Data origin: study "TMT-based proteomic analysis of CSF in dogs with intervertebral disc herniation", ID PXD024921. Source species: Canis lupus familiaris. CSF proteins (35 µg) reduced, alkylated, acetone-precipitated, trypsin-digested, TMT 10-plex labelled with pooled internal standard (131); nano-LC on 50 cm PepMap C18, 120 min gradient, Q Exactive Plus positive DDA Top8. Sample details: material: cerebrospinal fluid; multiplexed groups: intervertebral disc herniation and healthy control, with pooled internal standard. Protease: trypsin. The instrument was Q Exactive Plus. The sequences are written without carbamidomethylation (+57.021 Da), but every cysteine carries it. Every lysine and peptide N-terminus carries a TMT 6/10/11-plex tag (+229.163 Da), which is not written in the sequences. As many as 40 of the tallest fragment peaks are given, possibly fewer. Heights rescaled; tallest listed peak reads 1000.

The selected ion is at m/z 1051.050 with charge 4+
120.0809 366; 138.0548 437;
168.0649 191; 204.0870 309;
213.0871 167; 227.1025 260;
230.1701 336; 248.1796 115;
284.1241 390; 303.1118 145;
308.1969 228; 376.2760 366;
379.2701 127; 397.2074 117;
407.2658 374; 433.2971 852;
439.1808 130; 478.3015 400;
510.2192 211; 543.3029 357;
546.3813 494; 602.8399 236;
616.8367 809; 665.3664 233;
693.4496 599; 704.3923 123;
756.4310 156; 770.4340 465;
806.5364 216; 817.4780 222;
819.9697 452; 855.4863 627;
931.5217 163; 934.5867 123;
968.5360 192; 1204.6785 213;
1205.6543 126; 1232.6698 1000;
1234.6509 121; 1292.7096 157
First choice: KDDNPGFPPLVAPEPDALCAAFQDNEQLFLGK - secure, 99%
Elemental formula: C182[13C]12H297N42[15N]3O56S
Calculated monoisotopic mass: 4200.1810 Da
Share of listed intensity explained: 85%
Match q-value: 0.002
Termini: one end was not made by the enzyme
Peak annotations:
F immonium: 120.0809
PD internal: 213.0871
PE internal: 227.1025
intact tag: 230.1701
PDA internal: 284.1241
CAA internal: 303.1118
PPL internal: 308.1969
y(1): 376.2760
VAPE internal: 397.2074
PPLV internal: 407.2658
y(2): 433.2971
PEPD internal: 439.1808
PPLVA internal: 478.3015
PEPDA internal: 510.2192
b(6) 2+: 543.3029
y(3): 546.3813
b(7) 2+: 616.8367
b(8) 2+: 665.3664
y(4): 693.4496
b(10) 2+: 770.4340
y(5): 806.5364
b(3): 817.4780
b(11) 2+: 819.9697
b(12) 2+: 855.4863
b(4): 931.5217
y(6): 934.5867
b(14) 2+: 968.5360
a(7): 1204.6785
b(7): 1232.6698
y(9): 1292.7096